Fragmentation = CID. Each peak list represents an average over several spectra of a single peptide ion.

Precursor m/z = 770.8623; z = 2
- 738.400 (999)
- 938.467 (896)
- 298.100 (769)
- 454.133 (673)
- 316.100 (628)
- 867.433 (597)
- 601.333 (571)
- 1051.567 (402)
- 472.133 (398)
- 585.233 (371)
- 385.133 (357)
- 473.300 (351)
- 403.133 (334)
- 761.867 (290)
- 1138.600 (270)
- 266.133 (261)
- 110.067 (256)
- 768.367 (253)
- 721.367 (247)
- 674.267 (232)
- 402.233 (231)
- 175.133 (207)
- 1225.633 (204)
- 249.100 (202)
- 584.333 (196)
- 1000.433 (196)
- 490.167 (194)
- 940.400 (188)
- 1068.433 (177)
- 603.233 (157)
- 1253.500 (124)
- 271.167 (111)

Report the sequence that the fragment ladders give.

Precursor (2+) at m/z 770.8623: neutral mass 1539.710 Da.

In the y series, reading runs from the C-terminus and begins at water plus a proton (19.018):
y? 402.233: +383.215 = an unread stretch
y? 601.333: +199.100 = a gap, perhaps A + Q
y? 738.400: +137.067 = H
y? 867.433: +129.033 = E
y? 938.467: +71.034 = A
y? 1051.567: +113.100 = L/I
y? 1138.600: +87.033 = S
y? 1225.633: +87.033 = S
Between the last y ion and the whole peptide (MH+): 315.08 = an unread stretch

b ladder, starting at 1.007 for a proton, read from the N-terminus:
b? 316.100: +315.093 = an unread stretch
b? 403.133: +87.033 = S
b? 490.167: +87.034 = S
b? 603.233: +113.066 = L/I
b? 674.267: +71.034 = A
b? 1068.433: +394.166 = an unread stretch
b? 1253.500: +185.067 = a gap, perhaps A + N, or G + Q
Going from the last b ion to the whole peptide (MH+ minus water): 269.21 = an unread stretch

Joining the ladders at b 1068.433 and y 601.333: 128.04 = Q
Joining the ladders at b 1068.433 and y 402.233: 71.06 = A
Joining the ladders at b 1253.500 and y 402.233: 114.01 = N

Reading, N- to C-terminus: <gap 315.093>SSLAEHQAN<gap 269.21> (unresolved stretches are given as masses). Read L as L or I.

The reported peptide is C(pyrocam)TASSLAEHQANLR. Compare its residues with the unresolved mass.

C(pyrocam)TA accounts for the 315.093 gap (calc. 315.089).
LR accounts for the 269.21 gap (calc. 269.185).
Total: 1539.710 Da calculated, 1539.710 Da from the precursor.

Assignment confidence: 99%
Identified fragments:
y2-NH3+: 271.167
b3+: 316.100
b4-H2O+: 385.133
y3+: 402.233
b4+: 403.133
b5-H2O+: 472.133
y4+: 473.300
b5+: 490.167
y5-NH3+: 584.333
b6-H2O+: 585.233
y5+: 601.333
b6+: 603.233
b7+: 674.267
y6-NH3+: 721.367
y6+: 738.400
precursor-H2O++: 761.867
y7+: 867.433
y8+: 938.467
b9+: 940.400
y9+: 1051.567
b10+: 1068.433
y10+: 1138.600
y11+: 1225.633
b12+: 1253.500